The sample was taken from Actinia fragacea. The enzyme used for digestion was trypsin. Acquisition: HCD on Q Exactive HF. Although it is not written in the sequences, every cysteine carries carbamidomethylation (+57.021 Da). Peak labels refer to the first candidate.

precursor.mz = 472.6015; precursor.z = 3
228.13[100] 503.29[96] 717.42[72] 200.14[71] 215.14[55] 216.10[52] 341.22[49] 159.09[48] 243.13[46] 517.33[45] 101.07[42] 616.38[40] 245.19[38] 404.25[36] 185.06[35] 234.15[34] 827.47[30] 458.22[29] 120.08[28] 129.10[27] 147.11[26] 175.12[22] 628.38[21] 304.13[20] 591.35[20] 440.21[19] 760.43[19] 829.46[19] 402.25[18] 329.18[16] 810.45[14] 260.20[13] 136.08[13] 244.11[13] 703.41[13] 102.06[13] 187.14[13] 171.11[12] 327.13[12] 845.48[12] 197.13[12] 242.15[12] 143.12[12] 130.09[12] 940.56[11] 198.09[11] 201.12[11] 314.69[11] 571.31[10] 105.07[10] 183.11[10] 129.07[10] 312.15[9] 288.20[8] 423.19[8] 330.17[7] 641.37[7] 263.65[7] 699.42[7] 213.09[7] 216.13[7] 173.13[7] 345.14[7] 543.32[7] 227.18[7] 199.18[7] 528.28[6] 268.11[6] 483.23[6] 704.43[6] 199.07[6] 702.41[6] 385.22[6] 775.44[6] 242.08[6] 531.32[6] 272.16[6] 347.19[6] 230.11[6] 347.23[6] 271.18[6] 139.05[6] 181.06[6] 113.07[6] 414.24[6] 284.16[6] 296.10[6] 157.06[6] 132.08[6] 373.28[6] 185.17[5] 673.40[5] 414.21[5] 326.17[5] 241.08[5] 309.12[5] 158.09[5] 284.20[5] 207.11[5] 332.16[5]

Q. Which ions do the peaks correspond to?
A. 175.12 is y1 +R, 288.20 is y2 +L, 402.25 is y3 +N, 503.29 is y4 +T, 616.38 is y5 +L, 717.42 is y6 +T, 845.48 is y7 +Q, 243.13 is b2 +LE, 330.17 is b3 +S, 458.22 is b4 +Q, 571.31 is b5 +I, 158.09 is y1-NH3, 271.18 is y2-NH3, 385.22 is y3-NH3, 699.42 is y6-H2O, 827.47 is y7-H2O, 414.24 is y7-H2O++, 940.56 is y8-H2O, 312.15 is b3-H2O, 440.21 is b4-H2O, 215.14 is a2, 543.32 is a5, 327.13 is int ESQ-H2O, 329.18 is int SQI, 345.14 is int ESQ, 101.07 is immonium Q, 102.06 is immonium E

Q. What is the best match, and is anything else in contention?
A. LESQIQTLTNLR (confident, 99%)

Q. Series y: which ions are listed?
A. y1, y2, y3, y4, y5, y6 and y7.

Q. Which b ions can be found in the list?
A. b2, b3, b4 and b5.

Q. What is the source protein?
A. Major antigen-like (LOC116302482, A0A6P8ILJ0, Actinia tenebrosa), residues 521 to 532.